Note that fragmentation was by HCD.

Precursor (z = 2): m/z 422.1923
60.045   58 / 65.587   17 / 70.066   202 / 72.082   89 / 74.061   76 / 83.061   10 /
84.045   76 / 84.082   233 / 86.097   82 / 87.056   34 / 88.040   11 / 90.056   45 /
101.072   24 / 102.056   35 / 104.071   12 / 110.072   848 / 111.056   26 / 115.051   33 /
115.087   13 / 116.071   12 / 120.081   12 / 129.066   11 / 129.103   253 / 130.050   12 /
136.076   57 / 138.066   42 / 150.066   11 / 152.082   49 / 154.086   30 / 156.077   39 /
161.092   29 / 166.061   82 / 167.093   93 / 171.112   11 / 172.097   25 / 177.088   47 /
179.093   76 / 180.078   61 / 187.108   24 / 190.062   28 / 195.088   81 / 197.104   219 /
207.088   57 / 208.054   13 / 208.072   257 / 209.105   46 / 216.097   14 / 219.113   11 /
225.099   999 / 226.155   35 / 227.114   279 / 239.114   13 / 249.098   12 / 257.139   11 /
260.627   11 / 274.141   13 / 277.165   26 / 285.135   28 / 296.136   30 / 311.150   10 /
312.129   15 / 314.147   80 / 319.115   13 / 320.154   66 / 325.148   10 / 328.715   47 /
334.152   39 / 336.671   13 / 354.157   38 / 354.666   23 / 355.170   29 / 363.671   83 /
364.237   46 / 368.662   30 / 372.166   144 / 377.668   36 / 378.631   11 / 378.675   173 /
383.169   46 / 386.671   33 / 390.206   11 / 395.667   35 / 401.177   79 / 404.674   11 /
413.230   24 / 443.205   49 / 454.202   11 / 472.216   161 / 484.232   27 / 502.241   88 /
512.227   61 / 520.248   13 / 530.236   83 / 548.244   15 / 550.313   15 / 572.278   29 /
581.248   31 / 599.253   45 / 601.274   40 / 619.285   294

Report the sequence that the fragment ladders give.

Precursor: m/z 422.1923; charge: 2+; neutral mass: 842.370 Da.

With water plus a proton (19.018) as the starting point, the y ladder from the C-terminus reads:
y1 90.056: +71.038 = A
y2 227.114: +137.058 = H
y3 314.147: +87.033 = S
y4 401.177: +87.030 = S
y5 472.216: +71.039 = A
y6 619.285: +147.069 = F
Gap from the last y ion to MH+: 224.09 = perhaps H + S (order unknown)

The b-ion series, read from the N-terminus, with a start of 1.007 (one proton):
b2 225.099: +224.092 = perhaps H + S (order unknown)
b3 372.166: +147.067 = F
b4 443.205: +71.039 = A
b5 530.236: +87.031 = S
Between the last b ion and the whole peptide (MH+ - H2O): 295.13 = unidentified residues

These steps get as far as [224.092 Da]FASSHA, leaving the gaps open.

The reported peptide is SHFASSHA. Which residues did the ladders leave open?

The gap of 224.092 is SH, calculated 224.091.
Peptide mass: 842.367 Da (calculated).

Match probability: 99%
Labelled peaks:
ion	m/z
b2+	225.099
imm H	110.072
y6+	619.285
y2+	227.114
a2+	197.104
y7++	378.675
y5+	472.216
b3+	372.166
a5+	502.241
b5+	530.236
y3+	314.147
y4+	401.177
b5-H2O+	512.227
a1+	60.045
b2-H2O+	207.088
b4+	443.205
y2-H2O+	209.105
y4-H2O+	383.169
b6-H2O+	599.253
y1+	90.056
y6-H2O+	601.274
b3-H2O+	354.157
b7++	377.668
y3-H2O+	296.136
b7-H2O++	368.662
internal HF	285.135
internal SSH	312.129
imm F	120.081
internal FA	219.113
internal HF-CO	257.139
y5-H2O+	454.202